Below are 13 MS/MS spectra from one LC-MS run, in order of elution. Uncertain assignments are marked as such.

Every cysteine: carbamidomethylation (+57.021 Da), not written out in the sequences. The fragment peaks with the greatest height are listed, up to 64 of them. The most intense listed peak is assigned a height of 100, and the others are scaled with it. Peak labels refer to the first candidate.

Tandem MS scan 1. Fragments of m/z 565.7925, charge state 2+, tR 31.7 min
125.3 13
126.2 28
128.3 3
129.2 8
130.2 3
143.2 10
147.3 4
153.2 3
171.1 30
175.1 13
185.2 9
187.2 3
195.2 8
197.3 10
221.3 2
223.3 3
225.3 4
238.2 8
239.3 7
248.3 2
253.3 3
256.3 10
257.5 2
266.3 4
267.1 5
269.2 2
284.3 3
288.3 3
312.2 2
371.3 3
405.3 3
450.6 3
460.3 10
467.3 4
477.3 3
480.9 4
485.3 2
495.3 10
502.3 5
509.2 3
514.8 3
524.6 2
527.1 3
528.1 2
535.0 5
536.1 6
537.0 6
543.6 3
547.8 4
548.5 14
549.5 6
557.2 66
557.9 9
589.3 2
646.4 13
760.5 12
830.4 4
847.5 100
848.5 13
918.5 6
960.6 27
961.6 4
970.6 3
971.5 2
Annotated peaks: 175.1 -> y1 +R, 460.3 -> y4 +GVE, 589.3 -> y5 +E, 646.4 -> y6 +G, 760.5 -> y7 +N, 847.5 -> y8 +S, 960.6 -> y9 +I, 480.9 -> y9 2+, 171.1 -> b1 +[Acetyl]-K, 284.3 -> b2 +I, 371.3 -> b3 +S, 485.3 -> b4 +N, 830.4 -> y8-NH3, 266.3 -> b2-H2O, 467.3 -> b4-H2O, 143.2 -> a1, 256.3 -> a2, 557.2 -> parent-H2O 2+, 848.5 -> y8 13C, 961.6 -> y9 13C
Best match: [Acetyl]-KISNGEGVER
Confidence: 0.90

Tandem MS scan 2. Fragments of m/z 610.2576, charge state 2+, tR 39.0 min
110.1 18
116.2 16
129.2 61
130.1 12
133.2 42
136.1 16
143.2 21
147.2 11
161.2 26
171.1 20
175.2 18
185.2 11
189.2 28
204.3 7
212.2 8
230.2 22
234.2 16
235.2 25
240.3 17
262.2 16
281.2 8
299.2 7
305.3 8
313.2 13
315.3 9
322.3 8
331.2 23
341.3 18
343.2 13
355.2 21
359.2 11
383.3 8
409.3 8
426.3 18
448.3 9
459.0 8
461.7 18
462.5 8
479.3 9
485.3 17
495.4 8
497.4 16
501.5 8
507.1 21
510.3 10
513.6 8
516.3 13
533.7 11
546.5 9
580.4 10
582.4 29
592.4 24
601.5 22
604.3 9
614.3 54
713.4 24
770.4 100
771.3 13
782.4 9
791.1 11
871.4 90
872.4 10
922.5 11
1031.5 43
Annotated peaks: 175.2 -> y1 +R, 322.3 -> y2 +F, 485.3 -> y3 +M[Dioxidation], 614.3 -> y4 +E, 713.4 -> y5 +V, 770.4 -> y6 +G, 871.4 -> y7 +T, 1031.5 -> y8 +C, 516.3 -> y8 2+, 189.2 -> b2 +ST, 305.3 -> y2-NH3, 171.1 -> b2-H2O, 331.2 -> b3-H2O, 161.2 -> a2, 601.5 -> parent-H2O 2+, 771.3 -> y6 13C, 872.4 -> y7 13C
Best match: STCTGVEM[Dioxidation]FR
Confidence: 0.90

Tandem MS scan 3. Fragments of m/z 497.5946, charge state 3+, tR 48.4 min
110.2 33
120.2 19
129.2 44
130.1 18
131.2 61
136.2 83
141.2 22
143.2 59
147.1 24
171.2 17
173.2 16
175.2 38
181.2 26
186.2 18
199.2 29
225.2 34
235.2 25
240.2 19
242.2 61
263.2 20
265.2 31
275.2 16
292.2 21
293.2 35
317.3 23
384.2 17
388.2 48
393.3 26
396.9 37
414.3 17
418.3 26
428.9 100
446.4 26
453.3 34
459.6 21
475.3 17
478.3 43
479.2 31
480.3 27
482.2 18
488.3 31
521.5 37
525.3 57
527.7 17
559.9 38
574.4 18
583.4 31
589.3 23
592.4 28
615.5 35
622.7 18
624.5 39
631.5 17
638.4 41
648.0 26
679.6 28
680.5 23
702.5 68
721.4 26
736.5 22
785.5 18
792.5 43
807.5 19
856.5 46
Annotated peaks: 175.2 -> y1 +R, 388.2 -> y4 +AAA, 525.3 -> y5 +H, 638.4 -> y6 +L, 785.5 -> y7 +M[Oxidation], 393.3 -> y7 2+, 856.5 -> y8 +A, 428.9 -> y8 2+, 478.3 -> y9 2+ +V, 559.9 -> y10 2+ +Y, 624.5 -> y11 2+ +E, 459.6 -> y12 3+ +Q, 242.2 -> b2 +LQ, 622.7 -> b11 2+, 225.2 -> b2-NH3, 317.3 -> y3 or b5 2+, 110.2 -> imm. H, 136.2 -> imm. Y
Best match: LQEYVAM[Oxidation]LHAAAR selected as M+2
Confidence: 0.99

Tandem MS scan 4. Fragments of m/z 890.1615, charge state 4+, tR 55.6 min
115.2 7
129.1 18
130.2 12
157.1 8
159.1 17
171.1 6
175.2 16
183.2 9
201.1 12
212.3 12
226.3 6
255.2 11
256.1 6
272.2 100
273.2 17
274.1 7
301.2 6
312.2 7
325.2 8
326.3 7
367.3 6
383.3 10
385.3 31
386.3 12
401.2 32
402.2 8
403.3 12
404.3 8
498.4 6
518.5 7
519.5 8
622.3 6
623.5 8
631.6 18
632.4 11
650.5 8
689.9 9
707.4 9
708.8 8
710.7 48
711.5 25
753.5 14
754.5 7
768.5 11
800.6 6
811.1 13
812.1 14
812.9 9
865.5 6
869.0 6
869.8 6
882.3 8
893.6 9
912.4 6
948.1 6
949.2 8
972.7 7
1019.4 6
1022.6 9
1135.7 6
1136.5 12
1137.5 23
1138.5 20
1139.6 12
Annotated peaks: 175.2 -> y1 +R, 272.2 -> y2 +P, 401.2 -> y3 +E, 631.6 -> y11 2+, 710.7 -> y13 2+ +GT, 869.0 -> y16 2+ +DSN[Deamidated], 912.4 -> y17 2+ +S, 385.3 -> b3 +EVR, 650.5 -> b6 +PPA, 707.4 -> b7 +G, 893.6 -> b8 +W, 1022.6 -> b9 +E, 1137.5 -> b10 +D, 811.1 -> b15 2+, 157.1 -> y1-H2O, 255.2 -> y2-NH3, 383.3 -> y3-H2O, 367.3 -> b3-H2O, 865.5 -> a8, 201.1 -> a2 or y3 2+, 159.1 -> imm. W, 402.2 -> y3 13C, 1138.5 -> b10 13C
Best match: EVRPPAGWEDPNGTNNSDSN[Deamidated]GTPQAPRPVDEPR
Confidence: 0.60
Close rivals: EVRPPAGWEDPN[Deamidated]GTNNSDSNGTPQAPRPVDEPR, 0.10

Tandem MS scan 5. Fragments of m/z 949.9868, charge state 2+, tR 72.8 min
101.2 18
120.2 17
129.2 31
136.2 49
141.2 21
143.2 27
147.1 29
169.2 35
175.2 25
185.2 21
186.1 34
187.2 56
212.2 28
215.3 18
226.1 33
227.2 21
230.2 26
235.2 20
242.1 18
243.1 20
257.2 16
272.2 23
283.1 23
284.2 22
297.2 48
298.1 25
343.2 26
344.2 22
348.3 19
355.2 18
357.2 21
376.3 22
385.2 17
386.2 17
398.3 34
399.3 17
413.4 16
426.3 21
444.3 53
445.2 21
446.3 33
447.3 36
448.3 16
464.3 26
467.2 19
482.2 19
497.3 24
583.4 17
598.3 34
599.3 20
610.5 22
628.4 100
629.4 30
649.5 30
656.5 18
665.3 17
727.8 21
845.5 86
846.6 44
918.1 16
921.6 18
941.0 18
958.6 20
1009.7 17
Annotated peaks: none made
Best match: unknown

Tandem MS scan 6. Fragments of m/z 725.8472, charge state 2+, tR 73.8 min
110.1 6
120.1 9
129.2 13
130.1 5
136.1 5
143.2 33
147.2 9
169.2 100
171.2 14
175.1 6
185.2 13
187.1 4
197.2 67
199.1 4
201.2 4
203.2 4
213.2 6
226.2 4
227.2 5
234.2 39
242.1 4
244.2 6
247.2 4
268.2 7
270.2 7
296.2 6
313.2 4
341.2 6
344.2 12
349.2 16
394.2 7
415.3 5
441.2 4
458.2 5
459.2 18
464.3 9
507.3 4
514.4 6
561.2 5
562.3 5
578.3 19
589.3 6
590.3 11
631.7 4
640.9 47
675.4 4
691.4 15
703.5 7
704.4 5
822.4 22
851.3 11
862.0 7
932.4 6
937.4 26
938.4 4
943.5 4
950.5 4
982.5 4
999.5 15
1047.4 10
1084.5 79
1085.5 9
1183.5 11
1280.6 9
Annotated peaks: 147.2 -> y1 +K, 234.2 -> y2 +S, 349.2 -> y3 +N[Deamidated], 464.3 -> y4 +D, 578.3 -> y5 +N, 691.4 -> y6 +L, 822.4 -> y7 +M, 937.4 -> y8 +D, 1084.5 -> y9 +F, 1183.5 -> y10 +V, 1280.6 -> y11 +P, 640.9 -> y11 2+, 171.2 -> b2 +AV, 268.2 -> b3 +P, 514.4 -> b5 +VF, 129.2 -> y1-H2O, 561.2 -> y5-NH3, 143.2 -> a2, 120.1 -> imm. F, 938.4 -> y8 13C
Best match: AVPVFDMLNDN[Deamidated]SK
Confidence: 0.99

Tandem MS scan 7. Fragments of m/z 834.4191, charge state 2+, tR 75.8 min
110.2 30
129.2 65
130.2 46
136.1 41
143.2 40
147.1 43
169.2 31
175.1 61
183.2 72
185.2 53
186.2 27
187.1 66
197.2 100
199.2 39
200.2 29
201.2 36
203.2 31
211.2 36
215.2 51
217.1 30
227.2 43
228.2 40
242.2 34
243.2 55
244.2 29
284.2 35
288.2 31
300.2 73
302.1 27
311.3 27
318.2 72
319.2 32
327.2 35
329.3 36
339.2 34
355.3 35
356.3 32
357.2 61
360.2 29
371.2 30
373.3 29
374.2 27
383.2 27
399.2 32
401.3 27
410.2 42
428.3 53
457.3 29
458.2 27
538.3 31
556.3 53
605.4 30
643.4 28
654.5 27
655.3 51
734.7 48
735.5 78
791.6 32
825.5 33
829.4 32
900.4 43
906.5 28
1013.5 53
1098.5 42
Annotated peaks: 147.1 -> y1 +K, 829.4 -> y7, 900.4 -> y8 +A, 1013.5 -> y9 +I, 357.2 -> b4, 428.3 -> b5 +A, 556.3 -> b6 +Q, 655.3 -> b7 +V, 129.2 -> y1-H2O, 339.2 -> b4-H2O, 410.2 -> b5-H2O, 538.3 -> b6-H2O, 825.5 -> parent-H2O 2+, 136.1 -> imm. Y
Best match: [Delta:H(2)C(2)]-GGSEAQVIAYAVDAYK
Confidence: 0.90

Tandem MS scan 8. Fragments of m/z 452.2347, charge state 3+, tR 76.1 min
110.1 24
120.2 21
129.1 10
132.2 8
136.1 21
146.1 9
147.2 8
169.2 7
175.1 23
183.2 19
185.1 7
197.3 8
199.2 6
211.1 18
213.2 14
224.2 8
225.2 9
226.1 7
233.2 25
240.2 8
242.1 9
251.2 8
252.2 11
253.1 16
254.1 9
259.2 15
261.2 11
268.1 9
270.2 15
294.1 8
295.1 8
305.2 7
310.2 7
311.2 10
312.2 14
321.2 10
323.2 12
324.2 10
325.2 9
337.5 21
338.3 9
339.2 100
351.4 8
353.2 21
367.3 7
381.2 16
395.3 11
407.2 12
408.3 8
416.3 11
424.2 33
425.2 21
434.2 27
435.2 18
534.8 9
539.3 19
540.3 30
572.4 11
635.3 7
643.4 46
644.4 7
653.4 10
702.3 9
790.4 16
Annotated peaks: 175.1 -> y1 +R, 312.2 -> y2 +H, 425.2 -> y3 +L, 540.3 -> y4 +D, 653.4 -> y5 +L, 534.8 -> y8 2+ +HDY, 424.2 -> b3 +[Delta:H(2)C(2)]-LFH, 539.3 -> b4 +D, 270.2 -> b4 2+, 702.3 -> b5 +Y, 294.1 -> y2-H2O, 295.1 -> y2-NH3, 635.3 -> y5-H2O, 259.2 -> a2, 110.1 -> imm. H, 120.2 -> imm. F, 136.1 -> imm. Y
Best match: [Delta:H(2)C(2)]-LFHDYLDLHR
Confidence: 0.85

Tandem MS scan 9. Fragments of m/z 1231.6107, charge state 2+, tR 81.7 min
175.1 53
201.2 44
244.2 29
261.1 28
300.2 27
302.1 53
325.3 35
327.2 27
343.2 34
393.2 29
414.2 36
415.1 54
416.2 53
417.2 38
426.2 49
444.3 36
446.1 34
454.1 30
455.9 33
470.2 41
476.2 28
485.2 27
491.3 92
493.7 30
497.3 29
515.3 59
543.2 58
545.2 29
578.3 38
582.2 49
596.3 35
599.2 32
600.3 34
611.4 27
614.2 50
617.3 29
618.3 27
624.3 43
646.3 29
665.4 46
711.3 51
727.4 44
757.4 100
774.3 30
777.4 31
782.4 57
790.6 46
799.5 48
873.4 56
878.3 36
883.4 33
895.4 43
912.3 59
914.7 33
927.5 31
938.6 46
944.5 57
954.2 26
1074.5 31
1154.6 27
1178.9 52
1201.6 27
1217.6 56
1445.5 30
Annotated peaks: 175.1 -> y1 +R, 790.6 -> y7, 927.5 -> y8 +H, 1074.5 -> y9 +F, 201.2 -> b2 +AE, 302.1 -> b3 +T, 415.1 -> b4 +L, 617.3 -> b6 +MA, 599.2 -> b6-H2O, 727.4 -> b7-H2O
Best match: AETLMAQPFDAVIFHGDSDKLR selected as M+1
Confidence: 0.90

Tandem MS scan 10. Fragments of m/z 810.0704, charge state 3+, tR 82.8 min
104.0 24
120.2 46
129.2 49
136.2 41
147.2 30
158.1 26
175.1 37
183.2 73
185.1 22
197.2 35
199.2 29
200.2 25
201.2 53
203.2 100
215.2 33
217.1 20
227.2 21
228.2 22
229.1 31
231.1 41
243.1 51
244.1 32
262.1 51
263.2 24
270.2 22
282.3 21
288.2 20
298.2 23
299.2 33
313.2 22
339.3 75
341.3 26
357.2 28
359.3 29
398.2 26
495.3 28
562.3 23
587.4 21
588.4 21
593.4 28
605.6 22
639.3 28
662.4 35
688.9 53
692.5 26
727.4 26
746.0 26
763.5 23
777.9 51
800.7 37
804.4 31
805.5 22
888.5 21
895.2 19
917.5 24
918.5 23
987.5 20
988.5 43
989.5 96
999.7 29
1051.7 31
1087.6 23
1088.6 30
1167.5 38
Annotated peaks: 175.1 -> y1 +R, 593.4 -> y5, 692.5 -> y6 +V, 763.5 -> y7 +A, 989.5 -> y9 +PE, 495.3 -> y9 2+, 895.2 -> y16 2+, 231.1 -> b2 +MV, 359.3 -> b3 +Q, 605.6 -> b11 2+, 158.1 -> y1-NH3, 357.2 -> y3-H2O, 1087.6 -> y10-NH3, 341.3 -> b3-H2O, 203.2 -> a2, 804.4 -> parent-H2O 3+, 104.0 -> imm. M, 120.2 -> imm. F
Best match: MVQAPIFHVN[Deamidated]ADDPEAVAFVTR
Confidence: 0.85

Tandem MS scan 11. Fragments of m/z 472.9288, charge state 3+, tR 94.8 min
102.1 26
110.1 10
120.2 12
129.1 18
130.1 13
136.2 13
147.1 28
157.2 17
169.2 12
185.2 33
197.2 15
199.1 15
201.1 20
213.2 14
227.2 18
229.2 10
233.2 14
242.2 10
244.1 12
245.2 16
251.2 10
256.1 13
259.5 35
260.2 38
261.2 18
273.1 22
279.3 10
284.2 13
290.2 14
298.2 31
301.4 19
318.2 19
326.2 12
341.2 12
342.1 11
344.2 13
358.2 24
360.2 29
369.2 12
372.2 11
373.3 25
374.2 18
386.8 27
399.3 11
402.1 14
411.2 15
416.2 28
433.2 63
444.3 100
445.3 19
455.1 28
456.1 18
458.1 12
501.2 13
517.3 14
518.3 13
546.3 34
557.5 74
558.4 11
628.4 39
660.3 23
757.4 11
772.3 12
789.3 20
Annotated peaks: 147.1 -> y1 +K, 260.2 -> y2 +L, 373.3 -> y3 +L, 444.3 -> y4 +A, 557.5 -> y5 +I, 628.4 -> y6 +A, 757.4 -> y7 +E, 318.2 -> b2 +[Delta:H(2)C(2)]-QY, 433.2 -> b3 +D, 546.3 -> b4 +I, 660.3 -> b5 +N, 789.3 -> b6 +E, 129.1 -> y1-H2O, 136.2 -> imm. Y, 445.3 -> y4 13C, 558.4 -> y5 13C
Best match: [Delta:H(2)C(2)]-QYDINEAIALLK
Confidence: 0.90

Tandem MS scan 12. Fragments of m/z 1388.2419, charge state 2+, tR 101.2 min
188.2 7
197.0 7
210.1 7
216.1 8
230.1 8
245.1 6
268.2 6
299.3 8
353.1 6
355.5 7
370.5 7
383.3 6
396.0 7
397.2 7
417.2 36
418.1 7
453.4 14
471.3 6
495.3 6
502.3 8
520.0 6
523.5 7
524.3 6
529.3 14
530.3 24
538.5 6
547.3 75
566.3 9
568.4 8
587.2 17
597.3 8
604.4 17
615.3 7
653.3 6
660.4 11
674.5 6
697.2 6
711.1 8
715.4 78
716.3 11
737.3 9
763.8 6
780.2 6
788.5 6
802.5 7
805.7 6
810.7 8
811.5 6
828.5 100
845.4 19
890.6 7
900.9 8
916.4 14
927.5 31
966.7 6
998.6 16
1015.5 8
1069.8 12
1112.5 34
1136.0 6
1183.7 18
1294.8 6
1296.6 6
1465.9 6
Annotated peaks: 547.3 -> y5, 660.4 -> y6 +I, 788.5 -> y7 +Q, 845.4 -> y8 +G, 916.4 -> y9 +A, 1015.5 -> y10 +V, 1112.5 -> y11 +P, 1183.7 -> y12 +A, 1296.6 -> y13 +L, 245.1 -> b2 +[Delta:H(2)C(2)]-FA, 417.2 -> b4 +GD, 530.3 -> b5 +L, 587.2 -> b6 +G, 715.4 -> b7 +Q, 828.5 -> b8 +L, 927.5 -> b9 +V, 998.6 -> b10 +A, 1069.8 -> b11 +A, 230.1 -> y2-H2O, 529.3 -> y5-H2O, 1294.8 -> b13-NH3, 502.3 -> a5, 418.1 -> b4 13C, 716.3 -> b7 13C
Best match: [Delta:H(2)C(2)]-FAGDLGQLVAAQNPALAPVAGQIPSDTK
Confidence: 0.90

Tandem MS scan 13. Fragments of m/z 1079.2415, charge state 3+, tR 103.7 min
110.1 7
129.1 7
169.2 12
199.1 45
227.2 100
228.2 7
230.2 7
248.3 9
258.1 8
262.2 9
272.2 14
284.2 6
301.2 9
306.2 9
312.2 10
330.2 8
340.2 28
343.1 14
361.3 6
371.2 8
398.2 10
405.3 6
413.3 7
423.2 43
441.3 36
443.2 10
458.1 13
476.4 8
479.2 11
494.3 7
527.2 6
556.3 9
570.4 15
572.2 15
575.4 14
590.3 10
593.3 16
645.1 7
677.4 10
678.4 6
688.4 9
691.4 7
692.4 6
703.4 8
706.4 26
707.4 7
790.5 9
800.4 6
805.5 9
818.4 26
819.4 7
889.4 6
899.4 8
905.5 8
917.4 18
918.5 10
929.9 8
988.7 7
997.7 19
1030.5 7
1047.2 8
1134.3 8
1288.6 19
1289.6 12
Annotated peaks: 248.3 -> y2 +TK, 361.3 -> y3 +L, 590.3 -> y5 +TQ, 677.4 -> y6 +S, 790.5 -> y7 +L, 905.5 -> y8 +D, 1288.6 -> y12, 997.7 -> y19 2+, 1047.2 -> y20 2+ +V, 227.2 -> b2 +[Delta:H(2)C(2)]-EA, 340.2 -> b3 +L, 441.3 -> b4 +T, 703.4 -> b6 +FD, 818.4 -> b7 +D, 917.4 -> b8 +V, 1030.5 -> b9 +L, 129.1 -> y1-H2O, 230.2 -> y2-H2O, 988.7 -> y19-H2O 2+, 423.2 -> b4-H2O, 570.4 -> b5-H2O, 800.4 -> b7-H2O, 899.4 -> b8-H2O, 199.1 -> a2, 312.2 -> a3, 413.3 -> a4, 110.1 -> imm. H, 819.4 -> b7 13C, 918.5 -> b8 13C, 1289.6 -> y12 13C
Best match: [Delta:H(2)C(2)]-EALTFDDVLLVPAHSTVLPNTADLSTQLTK
Confidence: 0.90

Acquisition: The biological material was derived from Salmonella phage SPN3US. The study asks whether mass spectrometry can characterise the proteome of the giant Salmonella phage SPN3US during liquid infection of Salmonella Typhimurium. Cultures were infected with phage or mock-infected with buffer and sampled at several time points after infection. Whole-cell proteins were separated by SDS-PAGE and each lane was cut into slices for LC-MS/MS. Sample details: material: cells; medium: M9CA medium with glucose. Digestion of the proteins employed trypsin. MS used: Orbitrap Fusion Lumos. The fragment scans are low resolution (about ±0.5 m/z).